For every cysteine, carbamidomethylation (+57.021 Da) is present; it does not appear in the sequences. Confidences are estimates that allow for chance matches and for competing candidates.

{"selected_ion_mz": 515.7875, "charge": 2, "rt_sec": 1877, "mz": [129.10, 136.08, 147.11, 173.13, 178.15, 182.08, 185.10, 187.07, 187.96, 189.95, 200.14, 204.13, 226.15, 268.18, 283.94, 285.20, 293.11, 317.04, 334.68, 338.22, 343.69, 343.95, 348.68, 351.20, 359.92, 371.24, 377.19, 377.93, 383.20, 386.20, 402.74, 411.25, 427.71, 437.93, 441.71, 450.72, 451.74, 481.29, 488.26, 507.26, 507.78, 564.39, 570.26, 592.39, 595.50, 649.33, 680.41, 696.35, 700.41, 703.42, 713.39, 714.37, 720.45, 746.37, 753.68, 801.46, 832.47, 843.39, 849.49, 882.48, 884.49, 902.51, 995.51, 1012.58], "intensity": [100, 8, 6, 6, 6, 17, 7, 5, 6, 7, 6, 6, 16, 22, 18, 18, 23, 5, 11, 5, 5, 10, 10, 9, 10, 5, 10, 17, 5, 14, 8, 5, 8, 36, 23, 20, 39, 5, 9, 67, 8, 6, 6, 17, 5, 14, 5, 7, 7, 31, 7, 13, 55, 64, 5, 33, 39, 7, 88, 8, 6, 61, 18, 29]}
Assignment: KRPPLQEY
Estimated probability: 0.99
Formula: C47H75N13O13; Monoisotopic mass: 1029.5607 Da; Error: -0.3 ppm; Matched intensity: 34%; Backbone bonds with an ion: 4 of 7; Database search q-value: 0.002; Organism: Homo sapiens; Order not shown by the fragments: K1-R2, P3-L5
Matched peaks: b7 (849.49), y6 (746.37), b6 (720.45), b7-NH3 (832.47), b6-NH3 (703.42), y2-H2O (293.11), b2-NH3 (268.18), b2 (285.20), b5 (592.39), y1 (182.08), Imm-Y (136.08), a5 (564.39)

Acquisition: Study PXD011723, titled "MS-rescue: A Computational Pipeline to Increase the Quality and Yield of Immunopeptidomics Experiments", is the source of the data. Species: Homo sapiens. Enzyme field: none; sample not digested. Source instrument: Orbitrap Fusion Lumos.